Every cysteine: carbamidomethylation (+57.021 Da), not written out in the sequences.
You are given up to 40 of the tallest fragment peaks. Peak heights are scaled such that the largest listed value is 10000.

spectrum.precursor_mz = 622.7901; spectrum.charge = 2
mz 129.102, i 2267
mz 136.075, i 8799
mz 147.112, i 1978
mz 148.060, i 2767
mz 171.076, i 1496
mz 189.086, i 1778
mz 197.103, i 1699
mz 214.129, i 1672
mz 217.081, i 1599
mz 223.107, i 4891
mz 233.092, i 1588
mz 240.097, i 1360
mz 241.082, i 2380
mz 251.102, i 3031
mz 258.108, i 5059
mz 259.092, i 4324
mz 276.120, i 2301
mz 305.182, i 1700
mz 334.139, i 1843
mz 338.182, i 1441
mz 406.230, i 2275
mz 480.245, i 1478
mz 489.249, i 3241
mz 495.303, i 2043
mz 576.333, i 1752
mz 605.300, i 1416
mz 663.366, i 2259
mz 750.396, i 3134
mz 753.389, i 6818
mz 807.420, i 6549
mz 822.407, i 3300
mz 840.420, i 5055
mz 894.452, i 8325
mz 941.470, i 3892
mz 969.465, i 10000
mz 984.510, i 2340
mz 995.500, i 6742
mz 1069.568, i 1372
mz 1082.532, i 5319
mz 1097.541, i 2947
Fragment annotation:
| m/z | ion |
|---|---|
| 148.060 | y1 |
| 197.103 | b2-NH3 |
| 214.129 | b2 |
| 258.108 | y2-H2O |
| 259.092 | y2-NH3 |
| 276.120 | y2 |
| 495.303 | b5 |
| 753.389 | b7 |
| 822.407 | b8-H2O |
| 840.420 | b8 |
| 941.470 | a9 |
| 969.465 | b9 |
Shortlist:
1) GRPLAEESEQE, probability 99%
Modifications: none; Precursor mass error: -1.9 ppm; Share of listed intensity explained: 36%; Protein's organism: Homo sapiens; Neutral mass: 1243.566 Da; Order not fixed by the main ion series: G1-R2, P3-A5

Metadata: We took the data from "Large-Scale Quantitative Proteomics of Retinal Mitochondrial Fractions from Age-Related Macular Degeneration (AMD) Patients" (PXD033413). The biological material was derived from Homo sapiens. Label-free quantitative proteomics of organelle (mitochondria)-enriched fractions of retinal pigment epithelium from human donor eyes, comparing donors without AMD (Minnesota Grading System stage 1) with donors with early AMD (stage 2). The aim is to find dysregulation of the RPE mitochondrial proteome during the transition from healthy aging to early AMD. Experimental condition: material: retinal pigment epithelium, organelle-enriched fraction; clinical group: early AMD (Minnesota Grading System stage 2). The protease used was trypsin. The data come from Orbitrap Fusion Lumos.